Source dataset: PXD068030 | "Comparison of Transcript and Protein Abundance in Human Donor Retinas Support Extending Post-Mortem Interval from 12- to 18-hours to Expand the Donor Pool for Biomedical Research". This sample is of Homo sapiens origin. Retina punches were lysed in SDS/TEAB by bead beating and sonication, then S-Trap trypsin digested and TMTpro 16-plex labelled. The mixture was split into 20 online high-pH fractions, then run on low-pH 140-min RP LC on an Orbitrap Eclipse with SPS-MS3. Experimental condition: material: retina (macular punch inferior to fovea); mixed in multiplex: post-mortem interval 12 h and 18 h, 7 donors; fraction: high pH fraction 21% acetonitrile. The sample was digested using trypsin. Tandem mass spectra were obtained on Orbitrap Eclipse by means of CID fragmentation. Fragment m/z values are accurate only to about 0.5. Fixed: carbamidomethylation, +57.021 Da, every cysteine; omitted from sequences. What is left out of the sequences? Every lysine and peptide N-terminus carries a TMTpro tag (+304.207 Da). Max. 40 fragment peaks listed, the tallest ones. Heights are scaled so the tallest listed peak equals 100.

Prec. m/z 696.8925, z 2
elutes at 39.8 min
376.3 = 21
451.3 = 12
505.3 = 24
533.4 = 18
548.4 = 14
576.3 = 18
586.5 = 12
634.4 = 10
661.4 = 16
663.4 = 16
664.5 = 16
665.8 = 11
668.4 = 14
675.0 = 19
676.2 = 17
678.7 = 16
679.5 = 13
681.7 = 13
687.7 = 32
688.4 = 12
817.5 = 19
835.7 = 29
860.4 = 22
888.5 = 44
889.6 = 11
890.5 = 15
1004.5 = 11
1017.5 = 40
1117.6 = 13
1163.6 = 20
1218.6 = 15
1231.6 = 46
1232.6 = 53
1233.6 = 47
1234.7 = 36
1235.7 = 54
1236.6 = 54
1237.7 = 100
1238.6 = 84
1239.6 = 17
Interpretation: AEASGGLGGLTR (confident)
Modifications: only the fixed ones | Calculated monoisotopic mass: 1391.7693 Da | Mass error: +0.8 ppm | Bonds covered: 8 of 11 | Protein's organism: Homo sapiens | Neutral mass: 1391.770 Da | Residues whose order the peaks leave open: G5-L7
Explained peaks:
376.3 = 21 [b1]
451.3 = 12 [n/a]
505.3 = 24 [b2]
533.4 = 18 [n/a]
548.4 = 14 [a3]
576.3 = 18 [b3]
586.5 = 12 [n/a]
634.4 = 10 [n/a]
661.4 = 16 [n/a]
663.4 = 16 [b4]
664.5 = 16 [n/a]
665.8 = 11 [n/a]
668.4 = 14 [n/a]
675.0 = 19 [n/a]
676.2 = 17 [n/a]
678.7 = 16 [n/a]
679.5 = 13 [n/a]
681.7 = 13 [n/a]
687.7 = 32 [parent-H2O²⁺]
688.4 = 12 [n/a]
817.5 = 19 [y9]
835.7 = 29 [n/a]
860.4 = 22 [n/a]
888.5 = 44 [y10]
889.6 = 11 [y10 M+1]
890.5 = 15 [b7]
1004.5 = 11 [b9]
1017.5 = 40 [y11]
1117.6 = 13 [b10]
1163.6 = 20 [n/a]
1218.6 = 15 [b11]
1231.6 = 46 [n/a]
1232.6 = 53 [n/a]
1233.6 = 47 [n/a]
1234.7 = 36 [n/a]
1235.7 = 54 [n/a]
1236.6 = 54 [n/a]
1237.7 = 100 [n/a]
1238.6 = 84 [n/a]
1239.6 = 17 [n/a]